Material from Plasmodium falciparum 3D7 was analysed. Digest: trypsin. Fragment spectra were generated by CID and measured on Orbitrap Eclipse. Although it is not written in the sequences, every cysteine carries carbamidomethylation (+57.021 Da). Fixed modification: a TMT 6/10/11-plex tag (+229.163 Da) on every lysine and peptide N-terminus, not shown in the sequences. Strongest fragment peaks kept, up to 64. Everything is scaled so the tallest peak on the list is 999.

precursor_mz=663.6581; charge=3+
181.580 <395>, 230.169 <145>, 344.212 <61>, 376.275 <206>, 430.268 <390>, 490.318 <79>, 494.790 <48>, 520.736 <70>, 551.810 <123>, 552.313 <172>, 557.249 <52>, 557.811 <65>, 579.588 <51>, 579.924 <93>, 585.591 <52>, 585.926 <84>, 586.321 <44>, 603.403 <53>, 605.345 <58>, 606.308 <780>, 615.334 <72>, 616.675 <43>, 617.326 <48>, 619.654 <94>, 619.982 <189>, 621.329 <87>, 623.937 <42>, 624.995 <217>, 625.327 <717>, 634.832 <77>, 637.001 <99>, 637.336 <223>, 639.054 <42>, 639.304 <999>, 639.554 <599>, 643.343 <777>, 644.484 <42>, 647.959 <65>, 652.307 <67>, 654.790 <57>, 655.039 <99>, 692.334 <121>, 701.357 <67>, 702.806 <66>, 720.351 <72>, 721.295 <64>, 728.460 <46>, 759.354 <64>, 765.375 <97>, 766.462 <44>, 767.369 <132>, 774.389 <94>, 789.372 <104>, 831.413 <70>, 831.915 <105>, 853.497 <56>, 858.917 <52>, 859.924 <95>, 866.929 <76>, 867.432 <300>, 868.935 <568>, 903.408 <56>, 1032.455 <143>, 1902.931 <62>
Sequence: NFDNS(+79.97)NENVNRK [99%]
Molecular formula: C74[13C]8H132N23[15N]2O30P
Theoretical neutral mass: 1987.9519 Da
Error: +0.3 ppm
Bond coverage: 7 of 11
Taxon: Plasmodium falciparum
Neutral mass: 1987.952 Da
Fragment annotation:
b3	606.31
y9-H3PO4(2+)	643.34
y5(2+)	430.27
y1	376.28
cleaved tag	230.17
b7-H3PO4	1032.46
y7(2+)	551.81
y9(2+)	692.33
b5-H3PO4	789.37
y11-H3PO4(2+)	774.39
b4	720.35
b1	344.21
b6-H3PO4	903.41
y6(2+)	494.79
y4-NH3	728.46
y8-H3PO4(2+)	586.32